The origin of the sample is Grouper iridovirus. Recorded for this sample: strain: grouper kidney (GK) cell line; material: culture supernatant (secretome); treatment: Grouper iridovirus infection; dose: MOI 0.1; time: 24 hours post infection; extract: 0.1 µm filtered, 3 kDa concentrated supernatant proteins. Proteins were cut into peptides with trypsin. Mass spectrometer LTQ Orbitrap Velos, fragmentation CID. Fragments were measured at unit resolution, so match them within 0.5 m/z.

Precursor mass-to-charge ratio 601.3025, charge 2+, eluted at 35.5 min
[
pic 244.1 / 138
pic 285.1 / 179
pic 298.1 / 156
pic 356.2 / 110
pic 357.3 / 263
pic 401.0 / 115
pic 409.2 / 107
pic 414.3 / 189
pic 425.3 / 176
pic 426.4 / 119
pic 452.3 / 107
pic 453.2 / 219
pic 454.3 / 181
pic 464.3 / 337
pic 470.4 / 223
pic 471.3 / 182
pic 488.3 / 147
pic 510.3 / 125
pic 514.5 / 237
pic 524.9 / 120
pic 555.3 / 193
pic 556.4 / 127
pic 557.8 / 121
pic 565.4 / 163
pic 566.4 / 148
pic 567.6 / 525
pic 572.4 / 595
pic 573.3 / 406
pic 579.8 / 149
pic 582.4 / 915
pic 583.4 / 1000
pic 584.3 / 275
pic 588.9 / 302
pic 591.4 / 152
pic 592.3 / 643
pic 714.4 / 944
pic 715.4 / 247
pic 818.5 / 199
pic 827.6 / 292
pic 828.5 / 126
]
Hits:
  SSSLILHC[Carbamidomethyl]ER | firm
Monoisotopic mass: 1200.5921 Da | Mass error: -1.4 ppm | Intensity explained: 43% | Cleavages seen: 4 of 9 | Neutral mass: 1200.590 Da | Order taken from the database: S2-L4, L6-H7, C8-R10
Labelled peaks:
mz,ion
244.1,b3-H2O
357.3,b4-H2O
414.3,y6++
464.3,y3
488.3,b5
514.5,y8++ or b9++
557.8,y9++
583.4,b6-H2O or y4-H2O
592.3,prec-H2O++
714.4,y5
715.4,y5 13C
827.6,y6
828.5,y6 13C